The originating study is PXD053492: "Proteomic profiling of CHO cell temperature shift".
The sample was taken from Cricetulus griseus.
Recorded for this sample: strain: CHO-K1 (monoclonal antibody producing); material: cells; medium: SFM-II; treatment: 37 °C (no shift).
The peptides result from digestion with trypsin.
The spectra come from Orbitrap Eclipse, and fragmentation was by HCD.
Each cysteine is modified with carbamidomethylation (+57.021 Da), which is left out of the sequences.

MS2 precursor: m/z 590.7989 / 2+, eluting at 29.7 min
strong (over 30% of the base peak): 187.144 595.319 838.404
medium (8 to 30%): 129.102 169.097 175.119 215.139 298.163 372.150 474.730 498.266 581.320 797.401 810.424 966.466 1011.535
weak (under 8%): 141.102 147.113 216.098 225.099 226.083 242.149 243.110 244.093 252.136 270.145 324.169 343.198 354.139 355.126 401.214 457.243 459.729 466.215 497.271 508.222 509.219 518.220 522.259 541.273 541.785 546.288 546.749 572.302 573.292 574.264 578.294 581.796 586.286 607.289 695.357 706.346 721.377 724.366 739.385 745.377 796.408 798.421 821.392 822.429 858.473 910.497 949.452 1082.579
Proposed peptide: TLQNEPPPER, probability 99%
Modifications: none
Chemical formula: C50H81N15O18
Monoisotopic mass: 1179.5884 Da
Mass error: -4.4 ppm
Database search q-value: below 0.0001
Protein: Double-stranded RNA-binding protein Staufen homolog 1 (Stau1, A0A8C2M1P2)
Protein positions: 71-80
Neutral mass: 1179.583 Da
Order taken from the database: T1-L2, P8-E9
Assigned peaks:
mz,ion
175.119,y1 +R
401.214,y3 +PE
498.266,y4 +P
595.319,y5 +P
298.163,y5^2
724.366,y6 +E
838.404,y7 +N
966.466,y8 +Q
215.139,b2 +TL
343.198,b3 +Q
457.243,b4 +N
586.286,b5 +E
578.294,y5-NH3
706.346,y6-H2O
474.730,y8-H2O^2
187.144,a2
581.796,parent-H2O^2
216.098,int(NE-CO)
226.083,int(NE-H2O)
242.149,int(LQ)
243.110,int(QN)
244.093,int(NE)
354.139,int(QNE-H2O)
372.150,int(QNE)